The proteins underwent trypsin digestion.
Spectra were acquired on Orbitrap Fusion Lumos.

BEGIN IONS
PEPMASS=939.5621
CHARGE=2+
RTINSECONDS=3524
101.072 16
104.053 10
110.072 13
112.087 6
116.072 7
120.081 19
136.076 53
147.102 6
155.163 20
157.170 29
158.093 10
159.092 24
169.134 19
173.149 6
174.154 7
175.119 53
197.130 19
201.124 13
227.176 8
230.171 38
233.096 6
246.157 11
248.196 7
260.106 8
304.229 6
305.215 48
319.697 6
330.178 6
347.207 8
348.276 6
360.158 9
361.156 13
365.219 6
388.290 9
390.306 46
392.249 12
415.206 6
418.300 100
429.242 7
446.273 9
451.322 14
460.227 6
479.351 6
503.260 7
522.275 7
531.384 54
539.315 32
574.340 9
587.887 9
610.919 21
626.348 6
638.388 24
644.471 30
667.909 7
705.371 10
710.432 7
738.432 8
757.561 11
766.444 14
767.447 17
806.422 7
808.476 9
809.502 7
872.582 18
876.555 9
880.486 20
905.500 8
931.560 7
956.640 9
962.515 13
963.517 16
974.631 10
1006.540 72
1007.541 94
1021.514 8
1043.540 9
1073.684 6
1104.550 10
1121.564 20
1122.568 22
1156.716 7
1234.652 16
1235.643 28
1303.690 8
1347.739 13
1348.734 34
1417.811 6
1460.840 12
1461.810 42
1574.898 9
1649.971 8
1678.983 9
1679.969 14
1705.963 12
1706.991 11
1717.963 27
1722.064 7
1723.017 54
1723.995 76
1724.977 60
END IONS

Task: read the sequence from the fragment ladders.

The precursor, m/z 939.5621 with charge state 2+, has neutral mass 1877.110 Da.

y series read C-terminus first; origin at water plus a proton (19.018):
y1 175.119: +156.101 = R
y2 246.157: +71.038 = A
y3 347.207: +101.050 = T
y4 446.273: +99.066 = V
y5 574.340: +128.067 = Q
y6 705.371: +131.031 = M
y7 806.422: +101.051 = T
y8 905.500: +99.078 = V
y9 1006.540: +101.040 = T
y10 1121.564: +115.024 = D
y11 1234.652: +113.088 = L/I
y12 1347.739: +113.087 = L/I
y13 1460.840: +113.101 = L/I
From: last y ion; to: whole peptide (MH+); difference: 417.28 = L/I with the terminal +304.21

b ladder from the N-terminus, baseline proton = 1.007:
b1 418.300: +417.293 = L/I with the terminal +304.21
b2 531.384: +113.084 = L/I
b3 644.471: +113.087 = L/I
b4 757.561: +113.090 = L/I
b5 872.582: +115.021 = D

The matched sequence, [TMTpro]-LLLLDTVTMQVTAR, has a theoretical mass of 1877.098 Da. These steps cannot tell L from I.

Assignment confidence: confident
Annotated peaks: y1+ at 175.119 | y2+ at 246.157 | y3+ at 347.207 | y4+ at 446.273 | y5+ at 574.340 | y6+ at 705.371 | y7+ at 806.422 | y8+ at 905.500 | y9+ at 1006.540 | y10+ at 1121.564 | y11+ at 1234.652 | y12+ at 1347.739 | y13+ at 1460.840 | b1+ at 418.300 | b2+ at 531.384 | b3+ at 644.471 | b4+ at 757.561 | b5+ at 872.582 | y1-NH3+ at 158.093 | y3-NH3+ at 330.178 | y4-NH3+ at 429.242 | y10-NH3+ at 1104.550 | a1+ at 390.306 | internal TMQ at 361.156 | internal VTMQ at 460.227 | imm. Q at 101.072 | imm. M at 104.053 | imm. R-NH3 at 112.087 | cleaved tag at 305.215 | y10+ M+1 at 1122.568